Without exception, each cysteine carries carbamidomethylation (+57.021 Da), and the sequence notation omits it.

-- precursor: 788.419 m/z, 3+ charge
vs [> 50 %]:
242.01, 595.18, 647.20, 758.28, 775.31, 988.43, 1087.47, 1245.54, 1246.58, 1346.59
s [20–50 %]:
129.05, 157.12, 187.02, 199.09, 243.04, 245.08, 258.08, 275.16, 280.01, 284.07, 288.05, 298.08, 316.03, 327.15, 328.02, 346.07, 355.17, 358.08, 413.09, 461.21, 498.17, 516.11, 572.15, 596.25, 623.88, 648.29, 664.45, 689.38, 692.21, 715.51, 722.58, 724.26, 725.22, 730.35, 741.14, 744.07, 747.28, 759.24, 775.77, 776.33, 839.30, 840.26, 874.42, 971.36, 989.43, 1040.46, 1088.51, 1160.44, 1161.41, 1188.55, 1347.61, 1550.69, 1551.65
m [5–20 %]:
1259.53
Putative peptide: AGLLEDTLGFTGTVNVQGESVKK (99%)
PTMs: none | Monoisotopic mass: 2362.2380 Da | Bonds covered: 15 of 22 | Protein: Fructose-1,6-bisphosphatase class 1 (fbp, Q118F5) | Protein positions: 65-87 | Taxon: Trichodesmium erythraeum | Precursor neutral mass: 2362.235 Da | Order not shown by the fragments: A1-G2, E5-L8, G18-E19, S20-V21
Assigned peaks:
* 129.05 = b2+
* 242.01 = b3+
* 258.08 = y2-NH3+
* 275.16 = y2+
* 327.15 = a4+
* 355.17 = b4+
* 461.21 = y4+
* 572.15 = y5-H2O+
* 595.18 = y11++
* 647.20 = y6+
* 648.29 = y6+ iso1
* 747.28 = y14++
* 775.31 = y7+
* 775.77 = y15++
* 874.42 = y8+
* 971.36 = y9-NH3+
* 988.43 = y9+
* 989.43 = y9+ iso1
* 1087.47 = y10+
* 1088.51 = y10+ iso1
* 1188.55 = y11+
* 1245.54 = y12+
* 1246.58 = y12+ iso1
* 1346.59 = y13+
* 1347.61 = y13+ iso1
* 1550.69 = y15+
* 1551.65 = y15+ iso1

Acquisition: The sample analysed here came from Trichodesmium erythraeum IMS101. Experimental condition: strain: IMS101. Digest: trypsin. Mass spectrometer used: Orbitrap Fusion. Fragment m/z values are accurate only to about 0.5.